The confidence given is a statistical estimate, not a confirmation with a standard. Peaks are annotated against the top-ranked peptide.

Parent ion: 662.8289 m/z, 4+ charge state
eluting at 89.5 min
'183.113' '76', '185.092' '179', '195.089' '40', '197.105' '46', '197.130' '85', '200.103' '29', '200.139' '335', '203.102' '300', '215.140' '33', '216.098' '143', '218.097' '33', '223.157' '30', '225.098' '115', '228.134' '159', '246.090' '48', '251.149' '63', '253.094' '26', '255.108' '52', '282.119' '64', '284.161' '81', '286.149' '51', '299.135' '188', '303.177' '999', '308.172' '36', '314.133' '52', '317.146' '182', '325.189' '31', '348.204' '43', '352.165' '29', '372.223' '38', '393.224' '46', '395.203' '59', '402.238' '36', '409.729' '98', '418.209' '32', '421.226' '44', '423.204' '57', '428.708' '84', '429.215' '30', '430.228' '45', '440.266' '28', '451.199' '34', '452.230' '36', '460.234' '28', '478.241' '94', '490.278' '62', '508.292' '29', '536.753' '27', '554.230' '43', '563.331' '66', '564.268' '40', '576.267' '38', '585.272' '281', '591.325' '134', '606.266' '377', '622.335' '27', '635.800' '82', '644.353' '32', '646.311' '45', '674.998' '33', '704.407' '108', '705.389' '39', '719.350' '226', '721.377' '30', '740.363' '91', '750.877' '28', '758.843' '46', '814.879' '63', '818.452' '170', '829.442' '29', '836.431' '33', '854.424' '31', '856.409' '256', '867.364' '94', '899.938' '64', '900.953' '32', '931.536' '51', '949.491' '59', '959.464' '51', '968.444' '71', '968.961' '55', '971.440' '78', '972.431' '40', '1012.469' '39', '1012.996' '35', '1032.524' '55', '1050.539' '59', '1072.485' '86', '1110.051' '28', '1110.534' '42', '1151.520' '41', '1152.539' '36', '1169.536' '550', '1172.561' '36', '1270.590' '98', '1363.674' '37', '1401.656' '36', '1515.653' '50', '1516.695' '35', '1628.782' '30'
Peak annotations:
303.177	y2
418.209	y3
606.266	y5
719.350	y6
856.409	y7
428.708	y7^2+
971.440	y8
1072.485	y9
536.753	y9^2+
1169.536	y10
585.272	y10^2+
1270.590	y11
635.800	y11^2+
1515.653	y13
1628.782	y14
814.879	y14^2+
899.938	y16^2+
968.444	y17^2+
674.998	y18^3+
1110.051	y20^2+
740.363	y20^3+
203.102	b2
317.146	b3
430.228	b4
1050.539	b20^2+
286.149	y2-17
1151.520	y10-18
576.267	y10-18^2+
959.464	y17-18^2+
185.092	b2-18
299.135	b3-18
1012.996	b19-18^2+
402.238	a4
195.089	int HG
197.105	int SH-28
197.130	int PV
200.139	int NL-28
216.098	int TN
218.097	int NM-28
223.157	int HL-28
225.098	int SH
228.134	int NL
246.090	int NM
251.149	int HL
253.094	int DH
282.119	int SHG
284.161	int PVS
308.172	int HGI
314.133	int PTD
325.189	int NLP
395.203	int SHGI
478.241	int PVSHG
591.325	int PVSHGI
Match: TTNLPVSHGIINMTPTDHLGMDQR
Estimated probability: 99%
Mass error: +0.7 ppm
Organism: Cupriavidus metallidurans
Measured neutral mass: 2647.286 Da

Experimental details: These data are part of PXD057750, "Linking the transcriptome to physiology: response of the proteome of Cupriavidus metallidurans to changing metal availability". The analysed material came from Cupriavidus metallidurans CH34. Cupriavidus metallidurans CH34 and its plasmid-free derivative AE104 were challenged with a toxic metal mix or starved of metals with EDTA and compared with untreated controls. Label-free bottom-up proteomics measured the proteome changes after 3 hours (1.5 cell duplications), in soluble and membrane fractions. Protease: trypsin. Spectra were recorded on Orbitrap Exploris 480 using HCD fragmentation.